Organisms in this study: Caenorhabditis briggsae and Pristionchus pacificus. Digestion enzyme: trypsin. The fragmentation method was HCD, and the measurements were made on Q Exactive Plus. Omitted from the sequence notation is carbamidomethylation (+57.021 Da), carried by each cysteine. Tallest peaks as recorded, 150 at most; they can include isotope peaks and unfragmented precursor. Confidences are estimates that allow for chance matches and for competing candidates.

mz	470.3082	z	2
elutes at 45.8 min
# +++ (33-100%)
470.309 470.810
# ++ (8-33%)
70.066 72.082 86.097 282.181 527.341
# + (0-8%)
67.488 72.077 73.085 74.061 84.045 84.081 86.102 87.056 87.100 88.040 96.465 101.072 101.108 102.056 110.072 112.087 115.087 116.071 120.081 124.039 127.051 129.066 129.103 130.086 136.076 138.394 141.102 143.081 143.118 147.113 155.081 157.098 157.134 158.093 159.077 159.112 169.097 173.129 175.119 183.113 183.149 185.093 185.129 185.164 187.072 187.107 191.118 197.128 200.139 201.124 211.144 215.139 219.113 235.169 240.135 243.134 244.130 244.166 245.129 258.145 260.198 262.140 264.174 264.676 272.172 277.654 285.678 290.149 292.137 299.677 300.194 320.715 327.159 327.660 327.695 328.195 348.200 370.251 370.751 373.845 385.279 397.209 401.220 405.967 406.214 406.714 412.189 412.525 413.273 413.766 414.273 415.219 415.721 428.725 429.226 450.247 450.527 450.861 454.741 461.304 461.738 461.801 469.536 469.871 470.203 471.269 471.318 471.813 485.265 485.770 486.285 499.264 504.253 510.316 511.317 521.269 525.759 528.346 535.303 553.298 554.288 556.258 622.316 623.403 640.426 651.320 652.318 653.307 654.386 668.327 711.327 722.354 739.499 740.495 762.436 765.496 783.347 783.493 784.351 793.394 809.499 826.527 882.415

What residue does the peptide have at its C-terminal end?
It is arginine (R).

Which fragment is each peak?
175.12: y1 | 527.34: y4 | 264.17: y4²⁺ | 640.43: y5 | 320.72: y5²⁺ | 739.50: y6 | 370.25: y6²⁺ | 826.53: y7 | 413.77: y7²⁺ | 201.12: b2 | 300.19: b3 | 413.27: b4 | 765.50: b7 | 158.09: y1-NH3 | 510.32: y4-NH3 | 623.40: y5-NH3 | 809.50: y7-NH3 | 183.11: b2-H2O | 282.18: b3-H2O | 173.13: a2 | 385.28: a4 | 461.30: parent-H2O²⁺ | 470.31: parent²⁺ | 159.11: internal SV-CO | 169.10: internal SV-H2O | 183.15: internal IP-CO | 187.11: internal SV | 197.13: internal PV | 211.14: internal IP | 70.07: immonium P | 72.08: immonium V | 86.10: immonium L/I | 112.09: immonium R-NH3 | 73.09: immonium V 13C | 87.10: immonium L/I 13C | 264.68: y4²⁺ 13C | 370.75: y6²⁺ 13C | 470.81: parent²⁺ 13C | 511.32: y4-NH3 13C | 528.35: y4 13C

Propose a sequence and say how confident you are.
- ISVIPVRR [0.95]